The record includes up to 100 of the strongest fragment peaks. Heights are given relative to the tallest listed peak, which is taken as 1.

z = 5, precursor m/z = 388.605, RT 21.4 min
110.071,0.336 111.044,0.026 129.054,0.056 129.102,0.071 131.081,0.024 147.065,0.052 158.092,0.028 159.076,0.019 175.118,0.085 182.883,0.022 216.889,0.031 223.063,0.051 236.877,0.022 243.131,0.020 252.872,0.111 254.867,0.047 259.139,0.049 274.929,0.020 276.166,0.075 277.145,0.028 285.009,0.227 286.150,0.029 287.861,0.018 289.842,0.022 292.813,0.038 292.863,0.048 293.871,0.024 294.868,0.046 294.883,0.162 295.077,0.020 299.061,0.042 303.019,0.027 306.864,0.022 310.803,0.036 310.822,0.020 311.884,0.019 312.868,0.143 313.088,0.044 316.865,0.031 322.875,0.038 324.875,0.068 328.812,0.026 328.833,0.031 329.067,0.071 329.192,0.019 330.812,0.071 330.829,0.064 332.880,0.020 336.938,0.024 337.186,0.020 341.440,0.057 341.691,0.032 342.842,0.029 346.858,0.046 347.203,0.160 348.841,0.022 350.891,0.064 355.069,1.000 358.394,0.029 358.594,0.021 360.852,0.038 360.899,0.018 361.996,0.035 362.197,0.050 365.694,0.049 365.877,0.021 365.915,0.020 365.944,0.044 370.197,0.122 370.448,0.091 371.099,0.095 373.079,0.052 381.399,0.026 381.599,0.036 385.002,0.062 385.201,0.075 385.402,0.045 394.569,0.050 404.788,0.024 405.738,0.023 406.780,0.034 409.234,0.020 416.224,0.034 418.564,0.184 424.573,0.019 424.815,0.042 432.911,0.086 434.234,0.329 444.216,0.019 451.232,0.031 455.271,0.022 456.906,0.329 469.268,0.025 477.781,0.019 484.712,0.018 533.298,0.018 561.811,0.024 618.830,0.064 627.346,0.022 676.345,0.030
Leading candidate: DGRRTLRVQGNDHSATR
P(correct): 0.99
PTMs: none; Chemical formula: C76H131N33O27; Calculated mass: 1937.9892 Da; Bond coverage: 8 of 16; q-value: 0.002; Measured neutral mass: 1937.989 Da
Marked peaks: immonium H = 110.071, y4 = 434.234, b12³⁺ = 456.906, b11³⁺ = 418.564, y3 = 347.203, y1 = 175.118, precursor-NH3⁵⁺ = 385.201, y2 = 276.166, b11-NH3²⁺ = 618.830, precursor-H2O⁵⁺ = 385.002, y2-NH3 = 259.139, precursor-NH3⁵⁺+i = 385.402, y4-H2O = 416.224, b12-NH3²⁺ = 676.345, y5²⁺ = 286.150, y1-NH3 = 158.092, y5-H2O²⁺ = 277.145, b8-NH3²⁺ = 469.268, b10-NH3²⁺ = 561.811, b11²⁺ = 627.346, b4²⁺ = 243.131, y3-H2O = 329.192, b8²⁺ = 477.781, b9-NH3²⁺ = 533.298, y9-NH3²⁺ = 484.712

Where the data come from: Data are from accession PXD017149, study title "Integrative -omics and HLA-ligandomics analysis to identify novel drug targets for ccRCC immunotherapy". The sample under study is from Homo sapiens. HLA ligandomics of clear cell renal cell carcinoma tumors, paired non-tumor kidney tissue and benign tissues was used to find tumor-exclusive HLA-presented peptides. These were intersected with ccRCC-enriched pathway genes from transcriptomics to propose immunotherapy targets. Conditions of this sample: material: tumor tissue; clinical group: clear cell renal cell carcinoma; extract: HLA class II peptides (Tü39 and L243 immunoprecipitation). No enzymatic digestion preceded the measurement of these peptides. Which instrument and fragmentation? LTQ Orbitrap and HCD.